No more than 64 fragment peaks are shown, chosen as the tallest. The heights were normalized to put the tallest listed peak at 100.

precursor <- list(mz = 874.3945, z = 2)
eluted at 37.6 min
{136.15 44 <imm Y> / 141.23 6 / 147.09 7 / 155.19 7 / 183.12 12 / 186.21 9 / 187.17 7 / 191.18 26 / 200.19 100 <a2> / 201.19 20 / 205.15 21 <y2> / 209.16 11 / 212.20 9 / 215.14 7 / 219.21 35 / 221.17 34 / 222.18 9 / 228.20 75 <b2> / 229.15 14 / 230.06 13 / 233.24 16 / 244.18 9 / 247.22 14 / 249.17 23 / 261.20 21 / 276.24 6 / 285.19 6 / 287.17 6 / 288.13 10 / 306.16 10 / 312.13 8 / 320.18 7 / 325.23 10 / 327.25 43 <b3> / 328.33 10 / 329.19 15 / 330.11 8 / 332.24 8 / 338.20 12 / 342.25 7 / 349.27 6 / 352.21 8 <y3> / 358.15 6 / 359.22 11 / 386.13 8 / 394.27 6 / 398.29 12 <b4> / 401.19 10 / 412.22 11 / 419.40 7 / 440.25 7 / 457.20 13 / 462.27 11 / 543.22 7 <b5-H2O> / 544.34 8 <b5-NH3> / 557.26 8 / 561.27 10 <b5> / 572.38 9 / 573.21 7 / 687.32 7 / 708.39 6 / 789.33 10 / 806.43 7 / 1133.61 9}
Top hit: NIVAYDQDNVYTFAD
Est. probability: 0.75

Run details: The sample analysed here came from Apis mellifera. Sample details: material: hemocytes; extract: cell-surface tryptic shaving peptides. Peptides were produced with trypsin as the protease. The measurements used Orbitrap Exploris 240 as the mass spectrometer and HCD for fragmentation. Low-resolution MS/MS; allow 0.5 m/z on fragment masses.